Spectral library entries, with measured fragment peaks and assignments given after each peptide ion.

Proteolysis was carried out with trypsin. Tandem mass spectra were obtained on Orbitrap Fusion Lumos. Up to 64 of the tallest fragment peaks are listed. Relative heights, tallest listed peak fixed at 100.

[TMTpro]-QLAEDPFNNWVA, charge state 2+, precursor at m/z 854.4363
* 119.254, 6
* 159.091, 20 (immonium W)
* 169.596, 5
* 186.335, 7
* 226.818, 100
* 226.834, 15
* 241.135, 4
* 243.375, 5
* 250.166, 4
* 273.136, 5
* 359.171, 10 (internal PFN)
* 433.273, 18 (b1)
* 456.187, 7
* 473.214, 11 (internal PFNN)
* 479.761, 10
* 546.357, 19 (b2)
* 617.392, 18 (b3)
* 667.344, 5
* 667.843, 8
* 738.371, 7
* 745.330, 8
* 746.437, 21 (b4)
* 752.366, 7
* 760.878, 8
* 787.901, 10
* 843.449, 8 (b5-H2O)
* 861.463, 75 (b5)
* 926.260, 5
* 1105.593, 10 (b7)
* 1155.813, 5
* 1220.641, 5
* 1267.100, 5
* 1287.185, 4
* 1334.667, 8
* 1492.605, 4
Estimated probability: 0.99

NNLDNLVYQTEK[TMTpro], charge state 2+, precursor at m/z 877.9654
* 184.072, 6
* 212.067, 7 (b2-NH3)
* 226.812, 6
* 226.827, 26
* 228.134, 6 (internal NL)
* 229.093, 28 (b2)
* 230.077, 5 (internal DN)
* 232.177, 4
* 233.181, 4
* 280.129, 6
* 297.156, 5
* 305.214, 9 (whole tag)
* 325.150, 11 (b3-NH3)
* 327.203, 5 (internal NLV)
* 342.177, 19 (b3)
* 343.161, 19 (internal NLD)
* 388.289, 7
* 410.240, 3
* 423.150, 4
* 440.179, 10 (b4-NH3)
* 442.231, 4 (internal DNLV)
* 451.320, 43 (y1)
* 456.248, 4 (internal LDNL)
* 457.204, 17 (b4)
* 492.169, 3
* 508.242, 4
* 509.199, 6
* 520.168, 5
* 526.227, 6
* 537.194, 11
* 554.219, 18 (b5-NH3)
* 570.291, 4
* 571.246, 10 (b5)
* 580.276, 4
* 580.361, 28 (y2)
* 622.285, 4
* 632.268, 4
* 633.253, 5
* 639.311, 9
* 650.279, 12
* 653.286, 3
* 663.397, 4 (y3-H2O)
* 667.305, 24 (b6-NH3)
* 681.410, 59 (y3)
* 684.331, 24 (b6)
* 721.351, 4
* 738.376, 6
* 749.345, 5
* 765.415, 5
* 766.373, 6 (b7-NH3)
* 783.401, 6 (b7)
* 791.456, 9 (y4-H2O)
* 792.446, 15 (y4-NH3)
* 809.468, 41 (y4)
* 933.508, 5
* 934.506, 5
* 937.494, 6
* 954.523, 7 (y5-H2O)
* 972.532, 100 (y5)
* 1071.602, 44 (y6)
* 1081.584, 5
* 1184.689, 6 (y7)
* 1298.725, 4 (y8)
* 1413.750, 6 (y9)
Estimated probability: 0.99

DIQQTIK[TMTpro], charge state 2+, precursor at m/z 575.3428
* 146.092, 4
* 201.123, 39 (a2)
* 212.103, 3
* 226.818, 14
* 226.834, 2
* 229.118, 14 (b2)
* 232.177, 3
* 239.114, 7
* 240.098, 10
* 246.144, 4
* 257.124, 10 (internal QQ)
* 304.161, 2
* 305.214, 6 (whole tag)
* 323.135, 7
* 340.161, 7
* 341.145, 9
* 357.176, 11 (b3)
* 381.184, 3
* 388.253, 6 (y4-H2O^2+)
* 388.289, 7
* 391.196, 4
* 408.224, 4
* 416.704, 2
* 433.203, 3
* 434.257, 4
* 443.277, 5
* 443.768, 5
* 450.319, 3
* 451.320, 100 (y1)
* 452.283, 15 (y5-H2O^2+)
* 485.234, 3 (b4)
* 505.811, 1
* 532.272, 5
* 542.255, 2
* 551.248, 2
* 563.298, 5
* 564.404, 44 (y2)
* 568.271, 5 (b5-H2O)
* 586.282, 2 (b5)
* 647.440, 3 (y3-H2O)
* 661.314, 4
* 665.380, 2
* 665.451, 41 (y3)
* 692.343, 6
* 732.350, 7
* 758.474, 2
* 761.362, 11
* 775.501, 6 (y4-H2O)
* 776.482, 10 (y4-NH3)
* 779.374, 5
* 781.933, 2
* 793.510, 14 (y4)
* 803.386, 7
* 850.410, 3
* 874.429, 4
* 904.541, 4 (y5-NH3)
* 921.445, 2
* 1044.113, 1
Estimated probability: 0.98

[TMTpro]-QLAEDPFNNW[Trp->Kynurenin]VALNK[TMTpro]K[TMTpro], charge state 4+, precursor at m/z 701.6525
* 120.080, 4 (immonium F)
* 146.060, 6
* 174.054, 9
* 217.132, 7 (internal PF-CO)
* 226.821, 13
* 229.093, 5 (internal NN)
* 232.176, 4
* 233.179, 4
* 245.128, 6 (internal PF)
* 305.124, 4 (internal NW[Trp->Kynurenin])
* 305.214, 7 (whole tag)
* 309.200, 7
* 316.112, 3 (internal AED)
* 359.170, 12 (internal PFN)
* 388.287, 4
* 419.166, 4 (internal NNW[Trp->Kynurenin])
* 433.272, 29 (b1)
* 442.313, 9 (y2^2+)
* 451.319, 22 (y1)
* 456.185, 5
* 473.213, 8 (internal PFNN)
* 479.760, 11
* 498.833, 4
* 499.335, 27 (y3^2+)
* 538.351, 3
* 546.355, 32 (b2)
* 555.373, 4
* 555.877, 33 (y4^2+)
* 590.894, 10
* 591.395, 100 (y5^2+)
* 617.392, 23 (b3)
* 629.235, 3
* 640.429, 6
* 640.929, 47 (y6^2+)
* 646.261, 5
* 663.287, 4 (internal PFNNW[Trp->Kynurenin])
* 666.844, 5
* 667.339, 8
* 718.438, 4 (a4)
* 727.451, 6 (y7-NH3^2+)
* 735.977, 8
* 746.434, 26 (b4)
* 792.984, 9 (y8^2+)
* 837.525, 5
* 841.493, 4 (y9-NH3^2+)
* 843.451, 6 (b5-H2O)
* 850.009, 8 (y9^2+)
* 860.460, 5
* 861.461, 98 (b5)
* 881.485, 4
* 940.492, 3
* 949.610, 3
* 950.612, 6
* 958.513, 3 (b6)
* 997.667, 3 (y3)
* 1020.648, 8
* 1021.649, 18
* 1025.655, 3
* 1077.591, 4 (a7)
* 1105.582, 10 (b7)
* 1120.719, 7
* 1181.783, 5 (y5)
* 1219.626, 4 (b8)
* 1333.667, 4 (b9)
Estimated probability: 0.90

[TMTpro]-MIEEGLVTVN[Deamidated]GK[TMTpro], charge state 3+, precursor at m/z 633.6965
* 173.128, 13 (internal VT-CO)
* 201.122, 10 (internal VT)
* 226.809, 2
* 226.824, 28
* 230.170, 2
* 233.180, 4
* 234.883, 2
* 241.081, 2 (internal EE-H2O)
* 259.092, 4 (internal EE)
* 305.215, 5 (whole tag)
* 308.284, 2
* 339.694, 4
* 373.748, 2
* 388.288, 3
* 404.217, 9
* 404.437, 2
* 408.260, 2 (a1)
* 432.726, 14
* 436.256, 16 (b1)
* 451.320, 14 (y1)
* 508.341, 44 (y2)
* 537.745, 2
* 547.331, 2
* 549.339, 24 (b2)
* 589.326, 6
* 605.360, 4 (y3-H2O)
* 622.362, 3
* 623.368, 69 (y3)
* 678.380, 23 (b3)
* 696.976, 2
* 722.436, 19 (y4)
* 745.508, 3
* 779.432, 2 (a4)
* 807.423, 14 (b4)
* 823.486, 19 (y5)
* 846.436, 4 (b5-H2O)
* 863.444, 2
* 864.444, 100 (b5)
* 949.537, 8 (a6)
* 959.517, 2 (b6-H2O)
* 977.528, 45 (b6)
* 978.266, 2
* 1076.599, 3 (b7)
* 1077.601, 4 (b7 isotope)
* 1155.948, 2
* 1159.642, 3 (b8-H2O)
* 1160.643, 5
* 1781.120, 2
Estimated probability: 0.99